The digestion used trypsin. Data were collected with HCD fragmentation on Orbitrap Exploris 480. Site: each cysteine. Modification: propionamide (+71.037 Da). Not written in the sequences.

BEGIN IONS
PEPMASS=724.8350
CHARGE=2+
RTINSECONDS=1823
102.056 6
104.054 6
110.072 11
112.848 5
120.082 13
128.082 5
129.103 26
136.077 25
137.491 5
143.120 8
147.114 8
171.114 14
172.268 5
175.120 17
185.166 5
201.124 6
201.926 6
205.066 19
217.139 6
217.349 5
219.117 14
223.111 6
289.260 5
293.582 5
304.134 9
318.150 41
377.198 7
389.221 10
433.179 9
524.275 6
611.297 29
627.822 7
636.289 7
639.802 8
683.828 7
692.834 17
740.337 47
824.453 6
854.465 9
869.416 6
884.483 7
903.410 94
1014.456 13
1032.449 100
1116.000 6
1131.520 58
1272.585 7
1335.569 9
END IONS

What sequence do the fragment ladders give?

The 2+ precursor at m/z 724.8350 corresponds to a neutral mass of 1447.655 Da.

The y series goes from the C-terminus, and its starting value is water plus a proton (19.018):
y1 175.120: +156.102 = R
y3 377.198: +202.078 = possibly A + M, or D + S, or T + T (order not shown)
y4 524.275: +147.077 = F
y5 611.297: +87.022 = S
y6 740.337: +129.040 = E
y7 903.410: +163.073 = Y
y8 1032.449: +129.039 = E
y9 1131.520: +99.071 = V
y11 1335.569: +204.049 = possibly G + M(+15.99) (order not shown)
Step from the final y ion to the whole peptide (MH+): 113.09 = L/I

b series | from N-terminus | start H+ (1.007):
b2 171.114: +170.107 = possibly A + V, or G + L/I (order not shown)
b3 318.150: +147.036 = M(+15.99)

b 171.114 plus y 1335.569 differs from the neutral mass plus two protons by 57.01 = G

So far the sequence reads LGM[+15.9949]VEYESF[gap 202.078]R, with masses in place of the unread parts. Read L as L or I.

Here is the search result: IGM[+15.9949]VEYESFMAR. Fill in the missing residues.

202.078: MA, 202.078 by calculation
The peptide's calculated mass is 1447.648 Da.

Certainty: 99%
Peak labels:
175.120: y1
377.198: y3
524.275: y4
611.297: y5
740.337: y6
903.410: y7
1032.449: y8
1131.520: y9
1335.569: y11
171.114: b2
318.150: b3
143.120: a2
692.834: p-64(2+)
205.066: int(GM[+15.9949])
304.134: int(GM[+15.9949]V)
433.179: int(GM[+15.9949]VE)
102.056: imm. E
104.054: imm. M
120.082: imm. F
136.077: imm. Y